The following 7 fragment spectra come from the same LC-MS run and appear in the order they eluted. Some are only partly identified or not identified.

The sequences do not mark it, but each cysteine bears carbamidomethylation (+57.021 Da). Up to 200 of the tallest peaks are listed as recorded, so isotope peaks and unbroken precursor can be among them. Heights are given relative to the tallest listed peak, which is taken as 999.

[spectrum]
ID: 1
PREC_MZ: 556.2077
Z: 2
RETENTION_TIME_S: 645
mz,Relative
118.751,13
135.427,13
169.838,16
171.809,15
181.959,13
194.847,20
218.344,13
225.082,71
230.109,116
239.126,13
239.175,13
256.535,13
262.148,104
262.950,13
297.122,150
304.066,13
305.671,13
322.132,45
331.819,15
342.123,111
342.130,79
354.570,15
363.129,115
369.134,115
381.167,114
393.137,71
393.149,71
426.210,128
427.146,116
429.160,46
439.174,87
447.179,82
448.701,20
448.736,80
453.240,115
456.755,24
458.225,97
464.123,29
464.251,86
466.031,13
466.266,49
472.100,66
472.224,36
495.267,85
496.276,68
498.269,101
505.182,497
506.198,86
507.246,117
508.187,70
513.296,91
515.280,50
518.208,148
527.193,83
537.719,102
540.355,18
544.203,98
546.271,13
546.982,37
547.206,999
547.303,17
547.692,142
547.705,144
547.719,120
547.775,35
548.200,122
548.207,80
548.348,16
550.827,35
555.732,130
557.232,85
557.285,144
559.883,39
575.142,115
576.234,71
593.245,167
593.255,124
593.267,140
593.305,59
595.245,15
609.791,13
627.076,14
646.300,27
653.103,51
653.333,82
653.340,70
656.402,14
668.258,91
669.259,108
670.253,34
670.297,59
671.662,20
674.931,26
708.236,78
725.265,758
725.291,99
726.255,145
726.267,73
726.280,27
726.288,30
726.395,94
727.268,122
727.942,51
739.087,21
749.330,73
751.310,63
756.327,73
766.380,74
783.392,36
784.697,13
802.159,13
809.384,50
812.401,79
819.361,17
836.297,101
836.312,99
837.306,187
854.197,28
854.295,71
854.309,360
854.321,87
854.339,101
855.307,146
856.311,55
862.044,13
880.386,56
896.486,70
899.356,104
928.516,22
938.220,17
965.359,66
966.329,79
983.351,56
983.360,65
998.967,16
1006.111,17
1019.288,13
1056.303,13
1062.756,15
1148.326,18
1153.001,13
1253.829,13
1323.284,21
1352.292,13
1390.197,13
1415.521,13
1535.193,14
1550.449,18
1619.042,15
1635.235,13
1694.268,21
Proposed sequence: QEEGYY[Phospho]SR [98%]
PTMs: phosphorylation on Y6; Molecular formula: C44H63N12O20P; Theoretical neutral mass: 1110.4019 Da; Error: -1.0 ppm
Peak labels: p-H2O++ (547.206); y5 (725.265); y3 (505.182); y6 (854.309); y6 iso1 (855.307); p-H2O++ iso1 (547.705); p-NH3++ (547.692); b4-NH3 (427.146); y2 (262.148); y6-H2O (836.297); y7-NH3 (966.329); y5-NH3 (708.236); y5 iso1 (726.267); y7 (983.351); y6 iso2 (856.311); int GYY[Phospho] (464.123)

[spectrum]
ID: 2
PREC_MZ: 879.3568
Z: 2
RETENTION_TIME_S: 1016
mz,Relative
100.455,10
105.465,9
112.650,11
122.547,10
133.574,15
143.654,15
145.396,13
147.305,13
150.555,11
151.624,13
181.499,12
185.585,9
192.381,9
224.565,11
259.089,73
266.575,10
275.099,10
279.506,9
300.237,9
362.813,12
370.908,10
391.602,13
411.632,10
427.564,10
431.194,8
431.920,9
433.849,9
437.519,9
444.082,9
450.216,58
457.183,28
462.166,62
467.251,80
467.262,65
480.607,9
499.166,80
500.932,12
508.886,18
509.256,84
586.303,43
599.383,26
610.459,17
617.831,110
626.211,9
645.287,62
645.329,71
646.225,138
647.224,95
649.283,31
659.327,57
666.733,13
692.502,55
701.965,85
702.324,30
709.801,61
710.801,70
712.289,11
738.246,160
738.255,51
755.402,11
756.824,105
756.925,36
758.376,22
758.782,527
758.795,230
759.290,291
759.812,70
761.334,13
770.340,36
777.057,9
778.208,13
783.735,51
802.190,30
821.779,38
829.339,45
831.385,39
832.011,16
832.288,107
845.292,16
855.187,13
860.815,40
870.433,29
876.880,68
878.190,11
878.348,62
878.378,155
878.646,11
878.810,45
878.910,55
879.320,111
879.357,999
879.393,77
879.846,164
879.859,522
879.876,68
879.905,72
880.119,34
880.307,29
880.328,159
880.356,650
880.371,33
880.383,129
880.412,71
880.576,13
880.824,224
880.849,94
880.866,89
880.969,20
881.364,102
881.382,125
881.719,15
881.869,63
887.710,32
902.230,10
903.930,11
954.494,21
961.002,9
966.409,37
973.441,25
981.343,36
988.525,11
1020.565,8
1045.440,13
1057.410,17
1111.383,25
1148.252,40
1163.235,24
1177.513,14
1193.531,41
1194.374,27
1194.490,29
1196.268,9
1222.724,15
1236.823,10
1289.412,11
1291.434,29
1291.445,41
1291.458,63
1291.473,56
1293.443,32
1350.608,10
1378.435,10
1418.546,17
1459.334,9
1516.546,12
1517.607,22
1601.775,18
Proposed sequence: IQPQPPDEDGDHS[Phospho]DK [90%]
PTMs: phosphorylation on S13; Molecular formula: C69H105N20O32P; Theoretical neutral mass: 1756.6941 Da; Error: +2.8 ppm; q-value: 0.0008
Peak labels: p++ (879.357); y13++ (758.782); p++ iso1 (879.859); y13++ iso1 (759.290); y6 (738.246); y11++ (646.225); b4 (467.262); y13-H3PO4++ (709.801); y11 (1291.445); y10 (1194.374); b7-H2O (758.376); y13 (1516.546)

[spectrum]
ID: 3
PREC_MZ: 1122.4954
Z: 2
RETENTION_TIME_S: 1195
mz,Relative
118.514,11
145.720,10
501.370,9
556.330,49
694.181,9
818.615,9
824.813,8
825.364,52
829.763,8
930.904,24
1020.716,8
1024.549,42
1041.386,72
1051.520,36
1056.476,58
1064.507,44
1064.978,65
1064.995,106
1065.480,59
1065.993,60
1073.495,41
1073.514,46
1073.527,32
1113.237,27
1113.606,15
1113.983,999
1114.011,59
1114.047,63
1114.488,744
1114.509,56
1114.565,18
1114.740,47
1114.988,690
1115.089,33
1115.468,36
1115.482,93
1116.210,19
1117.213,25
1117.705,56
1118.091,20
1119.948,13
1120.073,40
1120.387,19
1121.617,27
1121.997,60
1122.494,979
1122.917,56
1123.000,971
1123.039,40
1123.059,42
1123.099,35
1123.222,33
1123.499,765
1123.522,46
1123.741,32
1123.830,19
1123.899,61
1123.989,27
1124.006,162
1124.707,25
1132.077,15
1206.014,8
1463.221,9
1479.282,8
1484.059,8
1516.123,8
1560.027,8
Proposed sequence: QGSITS[Phospho]PQANEQSVT[Phospho]PQRR [15%]; else QGS[Phospho]ITSPQANEQSVT[Phospho]PQRR [15%]; else QGSITS[Phospho]PQANEQS[Phospho]VTPQRR [5%]; else QGS[Phospho]ITSPQANEQS[Phospho]VTPQRR [5%]
Peak labels, assuming the first: p-NH3++ (1113.983); p++ (1122.494); p++ iso1 (1123.000); p-NH3++ iso1 (1114.488); y4 (556.330); p-H3PO4++ (1073.514); y8 (1051.520)

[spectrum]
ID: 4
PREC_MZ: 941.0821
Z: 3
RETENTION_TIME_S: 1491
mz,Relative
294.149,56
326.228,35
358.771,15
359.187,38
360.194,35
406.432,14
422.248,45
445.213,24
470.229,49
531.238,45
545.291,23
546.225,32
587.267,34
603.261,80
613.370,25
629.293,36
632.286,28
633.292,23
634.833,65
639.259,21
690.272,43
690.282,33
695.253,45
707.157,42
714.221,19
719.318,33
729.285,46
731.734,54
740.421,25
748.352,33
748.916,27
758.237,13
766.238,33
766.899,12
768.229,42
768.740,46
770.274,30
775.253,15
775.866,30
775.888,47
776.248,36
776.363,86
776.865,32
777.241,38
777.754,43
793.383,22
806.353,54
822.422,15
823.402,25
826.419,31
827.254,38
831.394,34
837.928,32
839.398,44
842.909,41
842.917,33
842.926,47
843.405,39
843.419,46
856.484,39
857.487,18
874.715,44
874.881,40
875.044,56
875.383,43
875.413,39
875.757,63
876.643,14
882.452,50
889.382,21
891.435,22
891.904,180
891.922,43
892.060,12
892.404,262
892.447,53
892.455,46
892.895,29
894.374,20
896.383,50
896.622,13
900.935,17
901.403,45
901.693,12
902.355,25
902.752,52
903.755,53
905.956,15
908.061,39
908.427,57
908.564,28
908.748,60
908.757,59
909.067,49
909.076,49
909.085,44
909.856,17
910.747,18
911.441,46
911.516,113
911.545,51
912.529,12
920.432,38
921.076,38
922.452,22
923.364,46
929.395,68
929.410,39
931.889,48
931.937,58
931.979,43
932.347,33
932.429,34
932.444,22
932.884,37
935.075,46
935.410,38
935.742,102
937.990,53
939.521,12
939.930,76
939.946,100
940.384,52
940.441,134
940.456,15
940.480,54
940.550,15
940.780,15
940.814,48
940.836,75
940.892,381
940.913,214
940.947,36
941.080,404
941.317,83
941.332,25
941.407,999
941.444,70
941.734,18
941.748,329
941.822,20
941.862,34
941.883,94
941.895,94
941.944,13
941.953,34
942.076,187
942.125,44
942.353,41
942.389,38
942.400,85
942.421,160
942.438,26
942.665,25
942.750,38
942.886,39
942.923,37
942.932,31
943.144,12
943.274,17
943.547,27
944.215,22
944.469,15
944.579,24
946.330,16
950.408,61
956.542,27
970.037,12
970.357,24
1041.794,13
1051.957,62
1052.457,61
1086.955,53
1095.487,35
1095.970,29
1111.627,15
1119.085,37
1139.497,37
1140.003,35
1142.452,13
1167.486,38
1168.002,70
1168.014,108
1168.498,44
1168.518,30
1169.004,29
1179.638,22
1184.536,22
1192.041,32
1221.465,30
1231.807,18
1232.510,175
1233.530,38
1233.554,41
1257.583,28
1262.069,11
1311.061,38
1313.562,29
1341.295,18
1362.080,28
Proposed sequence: VTGTEGSSSTLVDY[Phospho]TSTSSTGGS[Phospho]PVRK [20%]; else VTGTEGSSSTLVDYTSTSS[Phospho]TGGS[Phospho]PVRK [10%]; else VTGTEGSSSTLVDYTSTS[Phospho]STGGS[Phospho]PVRK [10%]; else VTGTEGSSSTLVDYTS[Phospho]TSSTGGS[Phospho]PVRK [5%]
Peak labels, assuming the first: p+++ iso1 (941.407); p+++ (941.080); p+++ iso2 (941.748); p-H2O+++ iso2 (935.742); y19++ (1051.957); y19++ iso1 (1052.457); p-H3PO4+++ iso1 (908.757); p-H3PO4+++ (908.427); b9 (806.353); y20-NH3++ (1086.955); b5-H2O (470.229); p-H2O+++ (935.075); p-H3PO4+++ iso2 (909.085); y24-H3PO4++ (1233.554); b4 (359.187); p-H2O+++ iso1 (935.410); y22++ (1167.486); y25++ (1311.061); y11-NH3 (1139.497); y20++ (1095.487); b8 (719.318); b7 (632.286); b7 iso1 (633.292); b10-H2O (889.382); p+++ iso2 (941.734); y25-H3PO4++ (1262.069)

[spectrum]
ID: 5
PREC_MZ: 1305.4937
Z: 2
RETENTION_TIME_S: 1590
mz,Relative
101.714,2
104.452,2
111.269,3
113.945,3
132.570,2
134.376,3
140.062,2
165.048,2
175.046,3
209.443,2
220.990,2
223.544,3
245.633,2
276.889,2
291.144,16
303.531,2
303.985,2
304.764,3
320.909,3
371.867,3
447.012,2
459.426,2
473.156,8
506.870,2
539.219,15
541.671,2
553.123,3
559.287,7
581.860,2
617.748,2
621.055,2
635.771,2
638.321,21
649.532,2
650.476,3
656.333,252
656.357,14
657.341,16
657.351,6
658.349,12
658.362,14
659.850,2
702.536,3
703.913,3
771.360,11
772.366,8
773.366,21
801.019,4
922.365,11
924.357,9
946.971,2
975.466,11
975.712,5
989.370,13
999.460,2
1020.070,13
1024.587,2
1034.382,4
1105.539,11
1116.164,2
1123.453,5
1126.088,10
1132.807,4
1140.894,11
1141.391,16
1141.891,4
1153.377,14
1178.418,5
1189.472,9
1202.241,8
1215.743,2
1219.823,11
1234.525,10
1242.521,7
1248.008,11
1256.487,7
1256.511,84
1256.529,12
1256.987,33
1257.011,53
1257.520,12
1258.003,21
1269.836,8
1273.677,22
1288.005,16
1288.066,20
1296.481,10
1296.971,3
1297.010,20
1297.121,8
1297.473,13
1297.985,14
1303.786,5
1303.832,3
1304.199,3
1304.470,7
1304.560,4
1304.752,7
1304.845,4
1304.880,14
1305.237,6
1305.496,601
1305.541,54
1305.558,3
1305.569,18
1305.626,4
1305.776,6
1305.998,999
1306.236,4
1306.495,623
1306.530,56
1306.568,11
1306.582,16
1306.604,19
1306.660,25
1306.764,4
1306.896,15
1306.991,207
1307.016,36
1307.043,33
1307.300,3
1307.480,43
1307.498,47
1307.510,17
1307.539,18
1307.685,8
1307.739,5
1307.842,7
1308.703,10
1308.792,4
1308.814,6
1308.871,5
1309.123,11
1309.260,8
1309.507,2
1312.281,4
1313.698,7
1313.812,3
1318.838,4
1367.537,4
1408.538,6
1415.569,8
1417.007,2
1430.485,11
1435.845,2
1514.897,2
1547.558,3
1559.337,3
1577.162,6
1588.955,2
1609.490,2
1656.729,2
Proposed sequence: NYAGEEEEEGSGSS[Phospho]EGFDPPATDR [55%]; else NYAGEEEEEGSGS[Phospho]SEGFDPPATDR [30%]
Peak labels, assuming the first: p++ (1305.496); y6 (656.333); p-H3PO4++ (1256.511); p-H3PO4++ iso1 (1257.011); y6-H2O (638.321); p-NH3++ (1297.010); y6 iso1 (657.341); y6 iso2 (658.349); p-H3PO4++ iso2 (1257.520); y7 (771.360); b8 (922.365); y9 (975.466); p-H2O++ (1296.481); y7 iso1 (772.366); y13 (1415.569); y5 (559.287); b14-H3PO4 (1408.538); b11-NH3 (1178.418); b9-NH3 (1034.382); p-H2O++ iso1 (1296.971)

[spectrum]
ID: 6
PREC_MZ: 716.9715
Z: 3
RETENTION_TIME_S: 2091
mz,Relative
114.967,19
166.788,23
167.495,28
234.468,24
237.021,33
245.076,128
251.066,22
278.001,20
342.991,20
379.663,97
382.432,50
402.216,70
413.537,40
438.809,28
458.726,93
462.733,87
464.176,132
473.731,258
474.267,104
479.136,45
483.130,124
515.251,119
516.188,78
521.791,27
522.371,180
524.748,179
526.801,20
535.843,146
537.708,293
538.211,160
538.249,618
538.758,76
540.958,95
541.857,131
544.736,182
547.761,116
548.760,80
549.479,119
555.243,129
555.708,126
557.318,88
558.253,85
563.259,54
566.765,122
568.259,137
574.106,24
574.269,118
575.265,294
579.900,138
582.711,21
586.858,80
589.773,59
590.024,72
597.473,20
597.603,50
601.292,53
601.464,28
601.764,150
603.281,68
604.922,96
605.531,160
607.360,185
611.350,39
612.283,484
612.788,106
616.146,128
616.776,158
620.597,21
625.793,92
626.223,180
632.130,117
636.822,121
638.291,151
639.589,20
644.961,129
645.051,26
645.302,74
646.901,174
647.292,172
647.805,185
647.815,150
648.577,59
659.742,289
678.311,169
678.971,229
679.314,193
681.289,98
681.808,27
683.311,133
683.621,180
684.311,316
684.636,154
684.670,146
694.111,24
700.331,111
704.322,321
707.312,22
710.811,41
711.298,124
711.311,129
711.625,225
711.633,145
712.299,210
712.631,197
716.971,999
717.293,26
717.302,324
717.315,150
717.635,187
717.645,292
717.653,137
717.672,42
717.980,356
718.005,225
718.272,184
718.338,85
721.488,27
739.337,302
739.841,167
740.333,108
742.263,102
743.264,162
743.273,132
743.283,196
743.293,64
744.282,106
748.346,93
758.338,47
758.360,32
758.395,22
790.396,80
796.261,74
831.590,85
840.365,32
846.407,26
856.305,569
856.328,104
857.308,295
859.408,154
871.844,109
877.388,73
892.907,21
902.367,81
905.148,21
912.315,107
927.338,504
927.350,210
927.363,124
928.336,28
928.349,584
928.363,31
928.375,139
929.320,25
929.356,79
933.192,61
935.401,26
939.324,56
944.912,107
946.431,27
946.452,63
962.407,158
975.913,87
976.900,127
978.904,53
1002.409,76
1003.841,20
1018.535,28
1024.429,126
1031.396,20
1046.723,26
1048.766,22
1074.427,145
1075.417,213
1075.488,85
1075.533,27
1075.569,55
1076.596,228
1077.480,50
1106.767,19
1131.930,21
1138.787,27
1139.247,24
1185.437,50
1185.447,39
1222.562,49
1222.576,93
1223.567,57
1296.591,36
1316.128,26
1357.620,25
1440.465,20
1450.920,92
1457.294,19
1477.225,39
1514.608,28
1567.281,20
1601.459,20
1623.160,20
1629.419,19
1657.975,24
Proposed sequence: TPFKDEIDEFANS[Phospho]PSEDK [98%]
PTMs: phosphorylation on S13; Molecular formula: C90H134N21O38P; Theoretical neutral mass: 2147.8936 Da; Error: -0.4 ppm; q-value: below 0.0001
Peak labels: p+++ (716.971); b9++ (538.249); y7 (856.305); p+++ iso1 (717.302); b12++ (704.322); p-H3PO4+++ (684.311); y7 iso1 (857.308); y5 (575.265); y9++ (537.708); y11++ (659.742); b8++ (473.731); y8 (927.350); p+++ iso2 (717.635); b11++ (647.292); y9++ iso1 (538.211); b11-H2O++ (638.291); p-NH3+++ iso1 (711.633); y8++ (464.176); y17++ (1024.429); p-NH3+++ (711.298); b6-H2O (700.331); b4 (474.267); y6 (742.263); y7-H3PO4++ (379.663); b10 (1222.576); y16++ (975.913); b9 (1075.488); y15++ (902.367); b8 (946.452); y10-H2O (1185.437); y7-H3PO4 (758.338)

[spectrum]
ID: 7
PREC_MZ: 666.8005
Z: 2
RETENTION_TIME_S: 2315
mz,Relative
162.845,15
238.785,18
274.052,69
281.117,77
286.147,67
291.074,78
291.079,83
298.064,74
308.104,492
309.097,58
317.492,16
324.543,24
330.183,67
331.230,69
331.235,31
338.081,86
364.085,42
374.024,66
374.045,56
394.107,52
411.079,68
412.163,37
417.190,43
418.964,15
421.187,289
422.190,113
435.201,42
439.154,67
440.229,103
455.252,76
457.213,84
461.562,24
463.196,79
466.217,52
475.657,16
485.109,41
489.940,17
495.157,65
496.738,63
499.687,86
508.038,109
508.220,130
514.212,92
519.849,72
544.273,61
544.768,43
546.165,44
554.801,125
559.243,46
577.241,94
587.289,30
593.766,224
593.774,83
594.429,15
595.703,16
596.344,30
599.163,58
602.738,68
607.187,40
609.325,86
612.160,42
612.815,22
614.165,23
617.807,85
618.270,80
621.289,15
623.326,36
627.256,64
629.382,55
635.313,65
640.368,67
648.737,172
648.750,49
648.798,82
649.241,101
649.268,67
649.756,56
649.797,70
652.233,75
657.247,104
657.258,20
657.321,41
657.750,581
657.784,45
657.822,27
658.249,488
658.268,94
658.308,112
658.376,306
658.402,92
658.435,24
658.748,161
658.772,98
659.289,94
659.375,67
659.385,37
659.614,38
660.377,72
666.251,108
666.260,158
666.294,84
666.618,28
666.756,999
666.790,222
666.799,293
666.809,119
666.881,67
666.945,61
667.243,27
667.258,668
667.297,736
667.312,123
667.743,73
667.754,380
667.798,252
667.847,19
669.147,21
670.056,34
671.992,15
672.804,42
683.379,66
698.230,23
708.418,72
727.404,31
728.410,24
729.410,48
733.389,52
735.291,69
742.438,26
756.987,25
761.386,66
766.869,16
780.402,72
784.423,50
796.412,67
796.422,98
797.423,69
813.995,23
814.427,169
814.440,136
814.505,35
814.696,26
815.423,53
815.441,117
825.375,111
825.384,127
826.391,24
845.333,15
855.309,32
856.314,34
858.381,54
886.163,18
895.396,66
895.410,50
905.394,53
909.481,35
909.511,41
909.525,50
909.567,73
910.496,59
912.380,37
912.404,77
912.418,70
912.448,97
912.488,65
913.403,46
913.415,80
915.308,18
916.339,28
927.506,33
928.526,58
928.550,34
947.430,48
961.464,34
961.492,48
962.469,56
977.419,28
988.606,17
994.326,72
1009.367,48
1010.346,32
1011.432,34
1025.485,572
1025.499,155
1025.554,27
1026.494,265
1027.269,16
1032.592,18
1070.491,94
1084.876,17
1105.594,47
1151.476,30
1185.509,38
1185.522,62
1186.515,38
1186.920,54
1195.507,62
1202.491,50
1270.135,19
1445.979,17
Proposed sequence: FCLSS[Phospho]PTEALK [98%]
PTMs: phosphorylation on S5; Molecular formula: C55H90N13O21PS; Theoretical neutral mass: 1331.5833 Da; Error: +2.4 ppm; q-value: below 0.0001
Peak labels: y9 (1025.485); b2 (308.104); y6 (658.376); p++ (666.799); b3 (421.187); y9 iso1 (1026.494); y8-H3PO4 (814.427); b4 (508.220); b3 iso1 (422.190); y7 (825.375); b5-H3PO4 (577.241); p-H3PO4++ (617.807); y8 (912.404); y3 (331.230); y6-H2O (640.368); y10 (1185.522); y10-H3PO4++ (544.273); p-H2O++ (657.784); y10 iso1 (1186.515); b7-H2O iso1 (856.314); y9-H3PO4 (927.506); b7-H2O (855.309); y7-H3PO4 (727.404); y7-H3PO4 iso1 (728.410)

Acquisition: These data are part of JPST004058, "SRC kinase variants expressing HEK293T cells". The sample is from Homo sapiens. Recorded for this sample: strain: HEK293T; material: cell lysate; extract: TiO2 phosphopeptide enrichment. Proteins were subjected to digestion with trypsin.